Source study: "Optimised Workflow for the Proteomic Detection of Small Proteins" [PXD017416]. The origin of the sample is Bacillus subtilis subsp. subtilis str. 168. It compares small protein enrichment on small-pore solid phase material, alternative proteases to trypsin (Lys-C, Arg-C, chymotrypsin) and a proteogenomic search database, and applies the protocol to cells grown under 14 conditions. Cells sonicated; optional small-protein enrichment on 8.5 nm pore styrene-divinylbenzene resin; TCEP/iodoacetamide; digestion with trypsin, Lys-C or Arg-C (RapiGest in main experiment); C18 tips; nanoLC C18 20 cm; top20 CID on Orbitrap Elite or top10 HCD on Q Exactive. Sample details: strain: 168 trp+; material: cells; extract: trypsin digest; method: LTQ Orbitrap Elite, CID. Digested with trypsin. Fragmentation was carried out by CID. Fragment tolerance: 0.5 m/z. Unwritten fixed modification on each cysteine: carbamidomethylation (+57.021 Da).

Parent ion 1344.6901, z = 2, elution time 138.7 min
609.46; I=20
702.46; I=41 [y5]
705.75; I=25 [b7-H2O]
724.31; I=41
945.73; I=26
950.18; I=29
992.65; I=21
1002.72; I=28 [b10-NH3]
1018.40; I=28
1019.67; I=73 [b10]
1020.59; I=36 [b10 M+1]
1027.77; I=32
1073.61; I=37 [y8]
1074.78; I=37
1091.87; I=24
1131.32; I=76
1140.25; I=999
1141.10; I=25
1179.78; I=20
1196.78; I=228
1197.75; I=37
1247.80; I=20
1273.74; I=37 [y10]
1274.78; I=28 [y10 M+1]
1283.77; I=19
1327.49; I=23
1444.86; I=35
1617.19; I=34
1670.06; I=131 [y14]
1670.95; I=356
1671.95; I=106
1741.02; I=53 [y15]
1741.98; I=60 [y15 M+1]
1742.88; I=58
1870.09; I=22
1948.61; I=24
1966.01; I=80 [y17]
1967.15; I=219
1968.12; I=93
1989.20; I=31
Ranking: {"LAILPQSPQAPEGLTVEELCYFGR": "fairly high, 90%"}
Modified residues: only the fixed ones | Formula: C121H190N30O37S | Calculated monoisotopic mass: 2687.3629 Da | Protein match: Fe(3+)-citrate import ATP-binding protein YfmF (yfmF, O34510) | Organism: Bacillus subtilis | Precursor neutral mass: 2687.366 Da | Stretches of unproven order: L1-S7, P8-Q9, P11-L14, T15-V16, E17-L19, C20-R24